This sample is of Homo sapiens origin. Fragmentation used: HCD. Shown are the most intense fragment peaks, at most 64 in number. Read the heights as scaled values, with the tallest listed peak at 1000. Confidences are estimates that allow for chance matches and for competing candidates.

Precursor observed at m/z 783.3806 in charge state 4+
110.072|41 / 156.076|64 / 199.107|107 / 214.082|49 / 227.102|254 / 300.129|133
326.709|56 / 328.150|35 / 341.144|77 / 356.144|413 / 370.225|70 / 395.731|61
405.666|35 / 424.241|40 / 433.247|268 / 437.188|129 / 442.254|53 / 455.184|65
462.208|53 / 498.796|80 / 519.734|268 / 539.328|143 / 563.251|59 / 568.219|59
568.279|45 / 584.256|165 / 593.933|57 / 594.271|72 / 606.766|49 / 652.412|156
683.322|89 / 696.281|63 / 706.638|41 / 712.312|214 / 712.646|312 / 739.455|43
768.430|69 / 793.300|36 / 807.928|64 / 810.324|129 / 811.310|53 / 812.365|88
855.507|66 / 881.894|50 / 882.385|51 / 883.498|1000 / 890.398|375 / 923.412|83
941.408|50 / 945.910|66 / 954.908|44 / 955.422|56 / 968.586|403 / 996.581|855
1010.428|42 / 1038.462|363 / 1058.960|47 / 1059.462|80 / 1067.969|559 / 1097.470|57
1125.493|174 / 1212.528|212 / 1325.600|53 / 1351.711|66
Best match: ARPTILSSGLPEEPDQNLSSPEEVFHSGH - 99%
Mods: none; Calculated monoisotopic mass: 3129.5003 Da; Source protein: Early estrogen-induced gene 1 protein (EEIG1, Q5T9C2); Organism: Homo sapiens
Matched peaks: [(110.072, "immonium H"), (156.076, "y1"), (199.107, "PT internal"), (227.102, "PE internal"), (300.129, "y3"), (326.709, "b6^2+"), (341.144, "PDQ internal"), (356.144, "PEE internal"), (370.225, "b7^2+"), (433.247, "b9-H2O^2+"), (437.188, "y4"), (442.254, "b9^2+"), (455.184, "PDQN internal"), (462.208, "y8-H2O^2+"), (498.796, "b10^2+"), (519.734, "y9^2+"), (539.328, "b5"), (563.251, "y10^2+"), (568.219, "PEEPD internal"), (584.256, "y5"), (593.933, "y16^3+"), (594.271, "y16^3+ iso1"), (606.766, "y11^2+"), (652.412, "b6"), (683.322, "y6"), (696.281, "PEEPDQ internal"), (712.312, "y19^3+"), (712.646, "y19^3+ iso1"), (812.365, "y7"), (855.507, "a9"), (883.498, "b9"), (890.398, "y16^2+"), (941.408, "y8"), (945.910, "y17-H2O^2+"), (968.586, "a10"), (996.581, "b10"), (1010.428, "y18-H2O^2+"), (1038.462, "y9"), (1058.960, "y19-H2O^2+"), (1059.462, "y19-NH3^2+"), (1067.969, "y19^2+"), (1125.493, "y10"), (1212.528, "y11"), (1325.600, "y12"), (1351.711, "b13")]